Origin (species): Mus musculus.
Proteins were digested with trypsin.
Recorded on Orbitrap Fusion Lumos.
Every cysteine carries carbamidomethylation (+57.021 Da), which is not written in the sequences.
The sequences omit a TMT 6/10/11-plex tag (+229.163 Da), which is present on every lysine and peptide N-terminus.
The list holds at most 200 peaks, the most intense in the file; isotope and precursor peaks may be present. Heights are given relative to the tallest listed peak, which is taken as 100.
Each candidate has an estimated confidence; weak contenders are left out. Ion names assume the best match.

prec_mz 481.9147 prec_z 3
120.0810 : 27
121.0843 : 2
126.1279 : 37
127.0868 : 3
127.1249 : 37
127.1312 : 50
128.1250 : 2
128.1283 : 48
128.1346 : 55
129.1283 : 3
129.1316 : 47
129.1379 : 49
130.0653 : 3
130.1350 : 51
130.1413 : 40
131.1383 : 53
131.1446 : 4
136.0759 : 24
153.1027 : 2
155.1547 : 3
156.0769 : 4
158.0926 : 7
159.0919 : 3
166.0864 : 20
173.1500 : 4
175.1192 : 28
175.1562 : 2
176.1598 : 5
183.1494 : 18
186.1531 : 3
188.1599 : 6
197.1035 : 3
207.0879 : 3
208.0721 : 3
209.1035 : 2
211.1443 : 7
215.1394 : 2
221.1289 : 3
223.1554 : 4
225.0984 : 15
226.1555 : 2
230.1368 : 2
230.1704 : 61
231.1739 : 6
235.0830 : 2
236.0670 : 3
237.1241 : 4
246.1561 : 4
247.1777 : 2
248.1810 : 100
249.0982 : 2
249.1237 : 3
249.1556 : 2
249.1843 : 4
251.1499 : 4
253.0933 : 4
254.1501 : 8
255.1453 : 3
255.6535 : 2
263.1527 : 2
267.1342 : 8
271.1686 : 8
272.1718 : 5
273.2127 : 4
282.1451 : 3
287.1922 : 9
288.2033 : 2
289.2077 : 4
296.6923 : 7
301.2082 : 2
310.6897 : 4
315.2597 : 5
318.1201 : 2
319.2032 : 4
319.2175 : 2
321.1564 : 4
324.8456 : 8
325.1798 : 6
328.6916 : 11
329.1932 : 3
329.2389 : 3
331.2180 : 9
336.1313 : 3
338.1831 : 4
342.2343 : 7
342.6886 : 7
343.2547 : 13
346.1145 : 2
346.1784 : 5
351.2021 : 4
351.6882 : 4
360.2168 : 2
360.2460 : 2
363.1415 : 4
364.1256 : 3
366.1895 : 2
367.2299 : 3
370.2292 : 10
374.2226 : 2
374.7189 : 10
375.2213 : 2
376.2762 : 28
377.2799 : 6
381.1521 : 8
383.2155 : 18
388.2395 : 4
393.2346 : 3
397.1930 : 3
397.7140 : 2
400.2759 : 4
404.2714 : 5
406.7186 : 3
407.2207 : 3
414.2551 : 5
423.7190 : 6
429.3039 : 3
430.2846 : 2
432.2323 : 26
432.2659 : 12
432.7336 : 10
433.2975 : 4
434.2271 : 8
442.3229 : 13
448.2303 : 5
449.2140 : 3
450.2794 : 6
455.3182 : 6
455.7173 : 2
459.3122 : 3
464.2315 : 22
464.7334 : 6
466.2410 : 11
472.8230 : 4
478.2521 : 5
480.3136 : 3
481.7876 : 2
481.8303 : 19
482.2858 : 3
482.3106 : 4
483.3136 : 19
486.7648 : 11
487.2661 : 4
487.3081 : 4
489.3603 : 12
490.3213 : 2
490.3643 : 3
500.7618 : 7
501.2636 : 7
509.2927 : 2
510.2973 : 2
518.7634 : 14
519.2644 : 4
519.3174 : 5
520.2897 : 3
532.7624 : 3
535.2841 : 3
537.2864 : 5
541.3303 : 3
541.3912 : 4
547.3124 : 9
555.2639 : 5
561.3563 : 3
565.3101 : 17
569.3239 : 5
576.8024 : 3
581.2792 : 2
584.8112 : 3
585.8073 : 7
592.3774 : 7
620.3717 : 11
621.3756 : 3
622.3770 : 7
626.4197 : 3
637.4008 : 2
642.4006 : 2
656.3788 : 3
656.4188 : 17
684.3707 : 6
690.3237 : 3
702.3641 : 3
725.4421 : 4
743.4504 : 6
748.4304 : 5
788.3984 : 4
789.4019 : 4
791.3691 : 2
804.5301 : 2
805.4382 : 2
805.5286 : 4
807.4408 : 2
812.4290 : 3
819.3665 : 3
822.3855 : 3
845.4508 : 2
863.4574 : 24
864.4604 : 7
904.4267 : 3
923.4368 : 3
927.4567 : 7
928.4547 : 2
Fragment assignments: y1 +F (166.0864); y2 +T (267.1342); y7 2+ (449.2140); b1 +G (287.1922); b2 +M[+15.9949] (434.2271); b3 +L (547.3124); b4 +H (684.3707); b4 2+ (342.6886); b5 +Q (812.4290); b5 2+ (406.7186); b6 +D (927.4567); b6 2+ (464.2315); b7 2+ +H (532.7624); y2-H2O (249.1237); b2-CH4SO (370.2292); b3-CH4SO (483.3136); b4-CH4SO (620.3717); b5-CH4SO (748.4304); b5-H2O 2+ (397.7140); b6-CH4SO (863.4574); b6-NH3 2+ (455.7173); a3 (519.3174); a4 (656.3788); F immonium (120.0810); cleaved tag (230.1704); reporter ion (126.1279); reporter ion (127.1249); reporter ion (127.1312); reporter ion (128.1250); reporter ion (128.1283); reporter ion (128.1346); reporter ion (129.1283); reporter ion (129.1316); reporter ion (129.1379); reporter ion (130.1350); reporter ion (130.1413); reporter ion (131.1383); reporter ion (131.1446); F immonium isotope (121.0843); cleaved tag isotope (231.1739); b6 2+ isotope (464.7334); b4-CH4SO isotope (621.3756); b6-CH4SO isotope (864.4604); b6 isotope (928.4547)
ID: GM[+15.9949]LHQDHITF - strong, 85%
Calculated monoisotopic mass: 1442.7179 Da
Backbone bonds with an ion: 9 of 9
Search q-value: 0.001
From protein: Cytoplasmic dynein 1 heavy chain 1 (Dync1h1, Q9JHU4)
Position in protein: 3872-3881
Protein's organism: Mus musculus
Specificity: one end was not made by the enzyme
Order taken from the database: none